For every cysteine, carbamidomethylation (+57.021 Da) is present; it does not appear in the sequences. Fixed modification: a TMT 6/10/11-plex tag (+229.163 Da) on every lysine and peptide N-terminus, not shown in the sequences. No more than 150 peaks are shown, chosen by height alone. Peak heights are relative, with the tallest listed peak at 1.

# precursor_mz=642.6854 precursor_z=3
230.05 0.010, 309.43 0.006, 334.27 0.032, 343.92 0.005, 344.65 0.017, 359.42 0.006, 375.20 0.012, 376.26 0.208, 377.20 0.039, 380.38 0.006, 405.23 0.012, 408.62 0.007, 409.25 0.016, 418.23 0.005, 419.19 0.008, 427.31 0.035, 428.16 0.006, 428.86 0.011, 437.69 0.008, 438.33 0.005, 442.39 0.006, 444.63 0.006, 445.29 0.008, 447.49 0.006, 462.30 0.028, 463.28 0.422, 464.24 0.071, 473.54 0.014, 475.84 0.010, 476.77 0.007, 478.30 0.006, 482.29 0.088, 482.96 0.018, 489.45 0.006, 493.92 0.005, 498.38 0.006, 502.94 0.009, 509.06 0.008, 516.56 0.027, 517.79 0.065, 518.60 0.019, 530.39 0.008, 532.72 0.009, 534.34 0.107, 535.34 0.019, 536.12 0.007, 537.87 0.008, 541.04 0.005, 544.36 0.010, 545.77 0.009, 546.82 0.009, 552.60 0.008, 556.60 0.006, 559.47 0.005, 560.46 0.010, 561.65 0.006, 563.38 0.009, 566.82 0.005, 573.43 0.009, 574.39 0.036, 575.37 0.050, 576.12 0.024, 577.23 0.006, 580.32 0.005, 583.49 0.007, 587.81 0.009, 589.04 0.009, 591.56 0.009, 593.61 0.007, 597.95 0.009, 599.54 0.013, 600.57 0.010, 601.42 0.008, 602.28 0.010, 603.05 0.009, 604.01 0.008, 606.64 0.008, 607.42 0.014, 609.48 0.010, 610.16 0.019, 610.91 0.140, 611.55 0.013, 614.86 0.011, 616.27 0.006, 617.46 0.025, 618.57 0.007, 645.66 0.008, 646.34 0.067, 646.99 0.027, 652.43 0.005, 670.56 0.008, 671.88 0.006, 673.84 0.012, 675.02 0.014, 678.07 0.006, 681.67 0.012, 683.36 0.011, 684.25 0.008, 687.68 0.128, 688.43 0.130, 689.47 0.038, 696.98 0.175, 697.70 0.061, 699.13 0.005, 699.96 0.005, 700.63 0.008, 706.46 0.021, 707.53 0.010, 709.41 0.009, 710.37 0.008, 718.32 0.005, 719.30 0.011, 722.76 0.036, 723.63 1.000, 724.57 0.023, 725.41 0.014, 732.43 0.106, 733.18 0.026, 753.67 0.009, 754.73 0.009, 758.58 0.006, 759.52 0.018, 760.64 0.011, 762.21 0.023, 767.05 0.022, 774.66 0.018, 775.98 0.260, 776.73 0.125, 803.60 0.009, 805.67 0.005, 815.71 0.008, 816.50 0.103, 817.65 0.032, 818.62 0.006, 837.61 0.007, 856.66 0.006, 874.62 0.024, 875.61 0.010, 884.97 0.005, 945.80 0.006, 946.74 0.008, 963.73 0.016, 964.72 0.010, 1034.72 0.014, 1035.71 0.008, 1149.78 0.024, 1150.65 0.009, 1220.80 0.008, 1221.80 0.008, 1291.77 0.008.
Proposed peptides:
* GMGVLEFADAATASK, probability 99%
Molecular formula: C79[13C]8H142N18[15N]2O26S
Calculated mass: 1925.0334 Da
Precursor mass error: +0.5 ppm
Explained intensity: 67%
Backbone bonds with an ion: 9 of 14
Stretches of unproven order: G1-V4, L5-E6, F7-A8
Peak assignments: 376.26 y1 | 377.20 y1 M+1 | 463.28 y2 | 464.24 y2 M+1 | 482.29 y8²⁺ or b7²⁺ | 517.79 b8²⁺ | 534.34 y3 | 535.34 y3 M+1 | 574.39 b4 | 575.37 b9²⁺ | 610.91 b10²⁺ | 617.46 y4-H2O | 618.57 y4-H2O M+1 | 646.34 b11²⁺ | 688.43 y5-H2O | 696.98 b12²⁺ | 706.46 y5 | 707.53 y5 M+1 | 723.63 b13-H2O²⁺ | 732.43 b13²⁺ | 767.05 b14-H2O²⁺ | 775.98 b14²⁺ | 816.50 b6 | 817.65 b6 M+1 | 1149.78 b9 | 1150.65 b9 M+1

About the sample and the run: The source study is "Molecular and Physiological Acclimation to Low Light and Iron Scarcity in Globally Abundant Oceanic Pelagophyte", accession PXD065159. Sample from Pelagomonas calceolata. Sample details: strain: CCMP1756; material: cells; medium: Aquil synthetic seawater; mixed conditions: iron replete, deplete and resupply at high and low light, day and night, plus pooled reference; fraction: 3. Proteolysis: trypsin. Peptides were fragmented with CID and the spectra were recorded on LTQ Orbitrap Velos. Low-resolution MS/MS; allow 0.5 m/z on fragment masses.